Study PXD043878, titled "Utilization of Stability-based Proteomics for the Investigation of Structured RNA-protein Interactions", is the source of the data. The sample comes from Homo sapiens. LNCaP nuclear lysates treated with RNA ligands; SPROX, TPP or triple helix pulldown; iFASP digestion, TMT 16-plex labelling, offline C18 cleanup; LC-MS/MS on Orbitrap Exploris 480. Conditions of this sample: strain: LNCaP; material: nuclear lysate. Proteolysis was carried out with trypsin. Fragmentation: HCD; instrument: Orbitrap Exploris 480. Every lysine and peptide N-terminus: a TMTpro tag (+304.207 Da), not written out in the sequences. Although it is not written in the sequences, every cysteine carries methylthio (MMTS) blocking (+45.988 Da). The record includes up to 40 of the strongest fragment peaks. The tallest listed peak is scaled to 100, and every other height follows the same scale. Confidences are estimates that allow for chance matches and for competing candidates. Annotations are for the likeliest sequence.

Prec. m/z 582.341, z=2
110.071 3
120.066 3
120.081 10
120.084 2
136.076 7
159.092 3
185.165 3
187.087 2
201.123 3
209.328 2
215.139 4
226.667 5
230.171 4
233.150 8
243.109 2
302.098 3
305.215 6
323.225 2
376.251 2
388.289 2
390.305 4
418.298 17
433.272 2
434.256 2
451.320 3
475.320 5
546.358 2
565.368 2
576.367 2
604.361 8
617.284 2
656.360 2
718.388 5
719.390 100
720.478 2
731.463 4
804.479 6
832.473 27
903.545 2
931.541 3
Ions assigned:
| m/z | ion |
|---|---|
| 120.066 | y1 +T |
| 233.150 | y2 +I |
| 418.298 | b1 +L |
| 475.320 | b2 +G |
| 604.361 | b3 +E |
| 719.390 | b4 +D |
| 832.473 | b5 +I |
| 931.541 | b6 +V |
| 215.139 | y2-H2O |
| 390.305 | a1 |
| 576.367 | a3 |
| 804.479 | a5 |
| 903.545 | a6 |
| 302.098 | int(GED) |
| 305.215 | cleaved tag |
Putative IDs:
1. LGEDIVIT (0.99)
Elemental formula: C46[13C]7H91N9[15N]2O17
Calculated mass: 1162.6770 Da
Intensity explained: 72%
From protein: Acyl-coenzyme A thioesterase 13 (ACOT13, Q9NPJ3)
Position in protein: 96-103
Taxon: Homo sapiens
Peptide ends: one end was not made by the enzyme
Residues the ladder does not order: none